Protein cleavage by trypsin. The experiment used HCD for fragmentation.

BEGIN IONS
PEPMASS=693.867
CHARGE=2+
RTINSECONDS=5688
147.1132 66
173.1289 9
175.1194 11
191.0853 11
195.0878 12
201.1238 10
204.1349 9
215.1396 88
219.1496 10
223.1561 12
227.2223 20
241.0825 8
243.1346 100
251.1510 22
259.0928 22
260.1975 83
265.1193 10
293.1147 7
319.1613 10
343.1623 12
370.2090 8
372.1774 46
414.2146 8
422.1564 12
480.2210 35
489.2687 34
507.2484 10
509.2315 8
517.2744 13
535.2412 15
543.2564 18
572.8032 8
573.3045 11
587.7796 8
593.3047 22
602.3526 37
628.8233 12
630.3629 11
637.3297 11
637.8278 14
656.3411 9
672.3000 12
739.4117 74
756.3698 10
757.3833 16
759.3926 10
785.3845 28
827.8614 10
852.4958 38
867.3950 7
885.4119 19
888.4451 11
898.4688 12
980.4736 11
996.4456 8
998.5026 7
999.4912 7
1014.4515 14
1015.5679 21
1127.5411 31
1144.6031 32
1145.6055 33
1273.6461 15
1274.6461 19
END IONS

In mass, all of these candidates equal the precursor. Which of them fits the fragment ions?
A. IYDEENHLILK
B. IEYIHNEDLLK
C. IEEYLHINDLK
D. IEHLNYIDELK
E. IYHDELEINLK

Option C, IEEYLHINDLK.

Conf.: very strong
Assignments: {"y1": 147.1132, "a2": 215.1396, "LH-CO internal": 223.1561, "EE-H2O internal": 241.0825, "b2": 243.1346, "LH internal": 251.1510, "EE internal": 259.0928, "y2": 260.1975, "EY-CO internal": 265.1193, "EY internal": 293.1147, "IND internal": 343.1623, "y6²⁺": 370.2090, "b3": 372.1774, "YLH internal": 414.2146, "EEY internal": 422.1564, "HIND internal": 480.2210, "y4": 489.2687, "a4": 507.2484, "b4": 535.2412, "EYLH internal": 543.2564, "y9²⁺": 572.8032, "y9²⁺ iso1": 573.3045, "y5": 602.3526, "y10²⁺": 637.3297, "y10²⁺ iso1": 637.8278, "y6": 739.4117, "b6": 785.3845, "y7": 852.4958, "b7": 898.4688, "y8": 1015.5679, "b9": 1127.5411, "y9": 1144.6031, "y9 iso1": 1145.6055, "y10": 1273.6461, "y10 iso1": 1274.6461}